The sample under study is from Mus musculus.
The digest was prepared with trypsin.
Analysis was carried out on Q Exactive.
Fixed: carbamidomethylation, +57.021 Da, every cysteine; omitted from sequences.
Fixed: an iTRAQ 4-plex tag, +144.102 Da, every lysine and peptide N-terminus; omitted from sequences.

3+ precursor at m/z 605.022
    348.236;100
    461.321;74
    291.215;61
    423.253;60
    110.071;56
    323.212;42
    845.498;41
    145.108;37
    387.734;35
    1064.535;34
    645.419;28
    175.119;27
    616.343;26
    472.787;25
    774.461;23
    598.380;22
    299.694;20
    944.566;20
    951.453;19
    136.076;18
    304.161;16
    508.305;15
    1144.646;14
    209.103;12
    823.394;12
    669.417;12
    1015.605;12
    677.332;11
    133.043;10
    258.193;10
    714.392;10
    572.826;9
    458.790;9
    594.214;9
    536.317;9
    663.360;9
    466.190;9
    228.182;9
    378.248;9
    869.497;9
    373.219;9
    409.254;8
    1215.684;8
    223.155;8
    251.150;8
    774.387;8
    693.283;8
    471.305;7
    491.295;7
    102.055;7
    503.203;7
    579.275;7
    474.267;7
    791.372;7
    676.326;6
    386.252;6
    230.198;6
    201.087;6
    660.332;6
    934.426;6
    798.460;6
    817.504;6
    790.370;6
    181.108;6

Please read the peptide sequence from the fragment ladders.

Precursor m/z 605.022 at 3+ works out to 1812.044 Da neutral mass.

y series, C-terminal residue first, counted from water plus a proton (19.018):
y1 291.215: +272.197 = K(+144.10)
y2 348.236: +57.021 = G
y3 461.321: +113.085 = L/I
y4 598.380: +137.059 = H
y5 669.417: +71.037 = A
y6 798.460: +129.043 = E
y7 869.497: +71.037 = A
Last y -> MH+ (whole peptide): 943.55 = a gap that this step does not resolve

We read the b series from the N-terminus, starting from a proton (1.007):
b? 645.419: +644.412 = a gap that this step does not resolve
b? 774.461: +129.042 = E
b? 845.498: +71.037 = A
b? 944.566: +99.068 = V
b? 1015.605: +71.039 = A
b? 1144.646: +129.041 = E
b? 1215.684: +71.038 = A

The steps fix {644.412}EAVAEAHLGK, where a mass stands for residues that they leave open. I and L are not distinguished.

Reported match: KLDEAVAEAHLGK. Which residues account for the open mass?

The gap of 644.412 is [iTRAQ4plex]-K[iTRAQ4plex]LD, calculated 644.410.
The peptide's calculated mass is 1812.047 Da.

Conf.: 99%
Peak labels:
y1+ 291.22
y2+ 348.24
y3+ 461.32
y4+ 598.38
y4++ 299.69
y5+ 669.42
y6+ 798.46
y7+ 869.50
b3+ 645.42
b3++ 323.21
b4+ 774.46
b4++ 387.73
b5+ 845.50
b5++ 423.25
b6+ 944.57
b6++ 472.79
b7+ 1015.61
b7++ 508.31
b8+ 1144.65
b8++ 572.83
b9+ 1215.68
a5+ 817.50
int. AH-CO 181.11
int. EA 201.09
int. AH 209.10
int. HL-CO 223.16
int. HL 251.15
E immonium 102.06
H immonium 110.07
whole tag 145.11